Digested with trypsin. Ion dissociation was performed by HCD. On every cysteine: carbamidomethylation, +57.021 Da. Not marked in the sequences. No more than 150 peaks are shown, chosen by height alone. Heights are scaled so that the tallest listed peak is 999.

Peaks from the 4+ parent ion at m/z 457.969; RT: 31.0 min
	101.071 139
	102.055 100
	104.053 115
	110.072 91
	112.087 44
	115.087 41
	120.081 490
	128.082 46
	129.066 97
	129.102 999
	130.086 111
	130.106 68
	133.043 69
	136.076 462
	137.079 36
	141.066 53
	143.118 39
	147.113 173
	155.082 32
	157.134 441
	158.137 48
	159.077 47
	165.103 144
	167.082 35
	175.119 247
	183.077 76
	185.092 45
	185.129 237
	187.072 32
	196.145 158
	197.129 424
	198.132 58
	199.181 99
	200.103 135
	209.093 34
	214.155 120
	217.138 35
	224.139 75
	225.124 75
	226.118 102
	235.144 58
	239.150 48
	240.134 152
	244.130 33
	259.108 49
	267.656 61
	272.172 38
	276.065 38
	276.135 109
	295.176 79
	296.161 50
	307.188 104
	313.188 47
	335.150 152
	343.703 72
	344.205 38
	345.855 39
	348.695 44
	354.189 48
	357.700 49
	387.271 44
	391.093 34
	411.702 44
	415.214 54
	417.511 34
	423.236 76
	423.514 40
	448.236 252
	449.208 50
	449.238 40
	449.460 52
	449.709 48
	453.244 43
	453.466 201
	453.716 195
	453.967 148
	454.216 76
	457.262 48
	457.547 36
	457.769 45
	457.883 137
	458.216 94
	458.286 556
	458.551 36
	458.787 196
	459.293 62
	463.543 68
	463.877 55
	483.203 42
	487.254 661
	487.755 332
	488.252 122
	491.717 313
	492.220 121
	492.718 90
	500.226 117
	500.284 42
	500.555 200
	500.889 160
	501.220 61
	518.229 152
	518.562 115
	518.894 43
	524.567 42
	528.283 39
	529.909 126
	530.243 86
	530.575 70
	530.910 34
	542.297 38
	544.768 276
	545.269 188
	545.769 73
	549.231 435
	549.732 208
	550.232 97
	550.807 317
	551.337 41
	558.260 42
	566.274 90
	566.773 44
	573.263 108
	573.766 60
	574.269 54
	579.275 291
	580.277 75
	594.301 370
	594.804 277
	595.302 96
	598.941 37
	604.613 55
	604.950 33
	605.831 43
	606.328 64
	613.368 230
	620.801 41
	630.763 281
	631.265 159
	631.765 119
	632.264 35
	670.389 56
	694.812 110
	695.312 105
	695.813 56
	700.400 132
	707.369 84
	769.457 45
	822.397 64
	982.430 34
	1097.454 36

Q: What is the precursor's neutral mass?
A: First m/z − 1.00728, then × 4: 1827.847 Da.

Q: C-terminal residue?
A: Arginine [R].

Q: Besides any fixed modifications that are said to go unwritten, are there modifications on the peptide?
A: Yes. Present: deamidation on N7.

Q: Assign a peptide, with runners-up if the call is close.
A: QLAQKYN[Deamidated]CDKMICR (99%)

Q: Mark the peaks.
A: 101.071 (a(1)); 104.053 (Imm-M); 112.087 (Imm-R-NH3); 133.043 (Imm-C(cam)); 136.076 (Imm-Y); 137.079 (Imm-Y iso1); 175.119 (y(1)); 214.155 (a(2)); 224.139 (b(2)-H2O); 225.124 (b(2)-NH3); 295.176 (b(3)-H2O); 296.161 (b(3)-NH3); 313.188 (b(3)); 335.150 (y(2)); 354.189 (y(5)^2); 357.700 (b(6)-H2O^2); 391.093 (int. N[Deamidated]CD); 411.702 (y(6)^2); 415.214 (b(7)-H2O^2); 423.236 (b(4)-H2O); 448.236 (y(3)); 449.238 (y(3) iso1); 453.466 (parent-H2O^4); 453.716 (parent-NH3^4); 453.967 (parent-NH3^4 iso1); 454.216 (parent-NH3^4 iso2); 463.543 (y(10)^3); 463.877 (y(10)^3 iso1); 483.203 (y(7)-NH3^2); 488.252 (int. DKMI); 491.717 (y(7)^2); 492.220 (y(7)^2 iso1); 492.718 (y(7)^2 iso2); 529.909 (y(12)^3); 530.243 (y(12)^3 iso1); 530.575 (y(12)^3 iso2); 530.910 (y(12)^3 iso3); 549.231 (y(8)^2); 549.732 (y(8)^2 iso1); 550.232 (y(8)^2 iso2); 579.275 (y(4)); 580.277 (y(4) iso1); 630.763 (y(9)^2); 631.265 (y(9)^2 iso1); 631.765 (y(9)^2 iso2); 632.264 (y(9)^2 iso3); 694.812 (y(10)^2); 695.312 (y(10)^2 iso1); 695.813 (y(10)^2 iso2); 707.369 (y(5)); 822.397 (y(6)); 982.430 (y(7)); 1097.454 (y(8))

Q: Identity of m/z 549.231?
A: m/z 549.231 is assigned as y(8)^2, that is, the last 8 residues (NCDKMICR), charge 2+.